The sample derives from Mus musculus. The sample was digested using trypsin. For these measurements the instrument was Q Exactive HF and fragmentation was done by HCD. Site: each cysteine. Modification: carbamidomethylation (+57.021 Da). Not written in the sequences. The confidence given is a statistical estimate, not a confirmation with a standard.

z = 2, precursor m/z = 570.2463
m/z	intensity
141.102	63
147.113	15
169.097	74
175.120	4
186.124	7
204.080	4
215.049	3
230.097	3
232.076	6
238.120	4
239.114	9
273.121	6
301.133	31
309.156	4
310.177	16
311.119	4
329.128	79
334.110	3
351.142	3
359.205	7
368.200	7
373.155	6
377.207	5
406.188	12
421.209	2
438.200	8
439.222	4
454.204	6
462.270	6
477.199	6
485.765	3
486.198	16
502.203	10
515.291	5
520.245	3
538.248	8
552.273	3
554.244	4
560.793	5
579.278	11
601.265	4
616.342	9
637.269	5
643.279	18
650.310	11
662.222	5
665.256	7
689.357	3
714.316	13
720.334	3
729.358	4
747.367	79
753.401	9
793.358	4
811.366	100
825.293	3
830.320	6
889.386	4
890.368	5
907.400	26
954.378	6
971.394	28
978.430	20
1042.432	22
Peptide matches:
#1 PACPAGM[Oxidation]EYK (99%)
Mods: oxidation on M7 | Formula: C48H74N12O16S2 | Theoretical neutral mass: 1138.4787 Da | Bonds covered: 9 of 9 | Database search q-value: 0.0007 | Taxon: Mus musculus | Measured neutral mass: 1138.478 Da | Residues whose order the peaks leave open: none
Identified fragments:
- 141.102: a2+
- 147.113: y1+
- 169.097: b2+
- 204.080: int. AC-CO
- 232.076: int. AC
- 301.133: a3+
- 310.177: y2+
- 311.119: b3-H2O+
- 329.128: b3+
- 334.110: int. GM[Oxidation]E
- 373.155: int. PAGM[Oxidation]
- 406.188: y7++
- 421.209: y3-H2O+
- 439.222: y3+
- 454.204: y8-CH4SO++
- 477.199: y8-H2O++
- 486.198: y8++
- 538.248: precursor-CH4SO++
- 554.244: b6+
- 579.278: y5-CH4SO+
- 643.279: y5+
- 665.256: int. PAGM[Oxidation]EY
- 714.316: y6+
- 747.367: y7-CH4SO+
- 793.358: y7-H2O+
- 811.366: y7+
- 830.320: b8+
- 907.400: y8-CH4SO+
- 954.378: y8-NH3+
- 971.394: y8+
- 1042.432: y9+